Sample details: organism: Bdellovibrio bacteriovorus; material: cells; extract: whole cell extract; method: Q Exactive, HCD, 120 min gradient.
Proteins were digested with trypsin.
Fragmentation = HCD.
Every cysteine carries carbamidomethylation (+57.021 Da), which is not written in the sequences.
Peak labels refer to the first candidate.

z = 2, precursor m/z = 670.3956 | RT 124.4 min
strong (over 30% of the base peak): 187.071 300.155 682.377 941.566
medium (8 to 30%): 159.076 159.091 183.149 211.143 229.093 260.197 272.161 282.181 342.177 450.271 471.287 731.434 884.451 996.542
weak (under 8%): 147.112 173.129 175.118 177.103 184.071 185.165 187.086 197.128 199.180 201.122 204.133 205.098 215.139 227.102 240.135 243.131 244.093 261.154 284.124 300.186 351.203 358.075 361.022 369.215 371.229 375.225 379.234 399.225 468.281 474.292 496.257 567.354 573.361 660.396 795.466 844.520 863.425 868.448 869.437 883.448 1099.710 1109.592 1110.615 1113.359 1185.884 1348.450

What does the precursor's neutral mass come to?
1338.777 Da; that is (m/z − 1.00728) times 2.

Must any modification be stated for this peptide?
Nope.

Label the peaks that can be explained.
* 147.11 = y1
* 260.20 = y2
* 375.23 = y3
* 474.29 = y4
* 573.36 = y5
* 660.40 = y6
* 731.43 = y7
* 844.52 = y8
* 941.57 = y9
* 471.29 = y9(2+)
* 187.07 = b2
* 300.16 = b3
* 399.23 = b4
* 159.08 = a2
* 272.16 = a3
* 371.23 = a4
* 183.15 = internal PI-CO
* 197.13 = internal VP
* 211.14 = internal PI
* 282.18 = internal PIA
* 369.22 = internal PIAS
* 468.28 = internal PIASV
* 567.35 = internal PIASVV

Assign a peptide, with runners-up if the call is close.
1. GELVPIASVVDIK: 99%

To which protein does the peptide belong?
Acriflavin resistance protein (B9G79_14055, A0A1Z3NAZ1, Bdellovibrio bacteriovorus), residues 788 to 800.

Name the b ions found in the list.
b2, b3 and b4.

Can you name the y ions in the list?
y1, y2, y3, y4, y5, y6, y7, y8 and y9.

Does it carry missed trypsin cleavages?
No missed cleavages.